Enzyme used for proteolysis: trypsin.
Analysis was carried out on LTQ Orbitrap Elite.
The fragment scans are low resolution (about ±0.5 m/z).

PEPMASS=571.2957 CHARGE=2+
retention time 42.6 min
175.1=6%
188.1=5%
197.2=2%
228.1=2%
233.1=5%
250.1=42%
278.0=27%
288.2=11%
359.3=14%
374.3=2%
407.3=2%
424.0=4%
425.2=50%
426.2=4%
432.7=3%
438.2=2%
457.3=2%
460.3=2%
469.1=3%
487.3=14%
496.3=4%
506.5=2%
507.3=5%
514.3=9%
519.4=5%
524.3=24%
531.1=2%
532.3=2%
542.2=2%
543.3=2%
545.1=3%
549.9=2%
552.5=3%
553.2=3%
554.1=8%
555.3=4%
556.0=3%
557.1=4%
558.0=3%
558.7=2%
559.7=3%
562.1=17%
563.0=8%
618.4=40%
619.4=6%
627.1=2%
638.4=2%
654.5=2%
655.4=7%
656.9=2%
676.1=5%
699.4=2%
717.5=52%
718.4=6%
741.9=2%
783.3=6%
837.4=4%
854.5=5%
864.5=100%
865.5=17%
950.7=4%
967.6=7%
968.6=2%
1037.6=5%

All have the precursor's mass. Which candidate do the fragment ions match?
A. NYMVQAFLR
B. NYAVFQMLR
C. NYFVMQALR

NYFVMQALR, labeled C. Looking at matched b and y ions, we get 9 for A, 8 for B and 16 for C.

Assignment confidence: 0.99
Peak annotations: 175.1 (y1) | 250.1 (a2) | 278.0 (b2) | 288.2 (y2) | 359.3 (y3) | 407.3 (b3-H2O) | 425.2 (b3) | 426.2 (b3 isotope) | 432.7 (y7++) | 487.3 (y4) | 496.3 (a4) | 507.3 (b4-NH3) | 514.3 (y8++) | 524.3 (b4) | 562.1 (prec-H2O++) | 618.4 (y5) | 619.4 (y5 isotope) | 638.4 (b5-NH3) | 655.4 (b5) | 699.4 (y6-H2O) | 717.5 (y6) | 718.4 (y6 isotope) | 837.4 (b7-NH3) | 854.5 (b7) | 864.5 (y7) | 865.5 (y7 isotope) | 967.6 (b8) | 968.6 (b8 isotope)